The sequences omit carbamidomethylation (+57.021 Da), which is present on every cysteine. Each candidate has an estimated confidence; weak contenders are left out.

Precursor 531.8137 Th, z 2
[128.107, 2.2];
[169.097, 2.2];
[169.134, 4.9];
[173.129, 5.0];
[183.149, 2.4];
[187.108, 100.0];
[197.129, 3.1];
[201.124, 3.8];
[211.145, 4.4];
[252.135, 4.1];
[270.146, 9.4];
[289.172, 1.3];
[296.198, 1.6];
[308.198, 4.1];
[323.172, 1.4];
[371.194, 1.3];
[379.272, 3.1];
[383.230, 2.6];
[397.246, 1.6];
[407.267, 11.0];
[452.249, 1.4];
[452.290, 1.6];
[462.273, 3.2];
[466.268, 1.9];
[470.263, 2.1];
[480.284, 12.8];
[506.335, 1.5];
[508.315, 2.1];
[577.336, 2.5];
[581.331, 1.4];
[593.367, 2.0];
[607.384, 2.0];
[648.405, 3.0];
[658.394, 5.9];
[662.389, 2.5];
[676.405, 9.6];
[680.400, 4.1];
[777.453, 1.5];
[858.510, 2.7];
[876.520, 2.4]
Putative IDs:
1. VTPATPLPVPA, secure, 98%
Error: +0.7 ppm; Explained intensity: 86%; Protein: ATP-dependent zinc metalloprotease FTSH 2 (KIW84_072256, A0A9D4ZU44)
Ion assignments: y2 at 187.108; internal PATPL at 480.284; internal PLPV at 407.267; y7-H2O at 676.405; internal TPA at 270.146; a2 at 173.129; internal PV-CO at 169.134; internal PL at 211.145; internal PLP at 308.198; internal TPA-H2O at 252.135; b7 at 680.400; b2 at 201.124; internal PV at 197.129; b9-H2O at 858.510; y4 at 383.230; b7-H2O at 662.389; internal PATPLP at 577.336; b9 at 876.520; internal PL-CO at 183.149; y2-H2O at 169.097; b5 at 470.263; y6 at 593.367; b8 at 777.453; b5-H2O at 452.249; internal TPAT at 371.194

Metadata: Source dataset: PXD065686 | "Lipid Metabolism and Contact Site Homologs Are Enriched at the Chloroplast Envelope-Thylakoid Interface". Organism(s): Lathyrus oleraceus. The protease here was trypsin. What were the spectra measured on? Orbitrap Eclipse.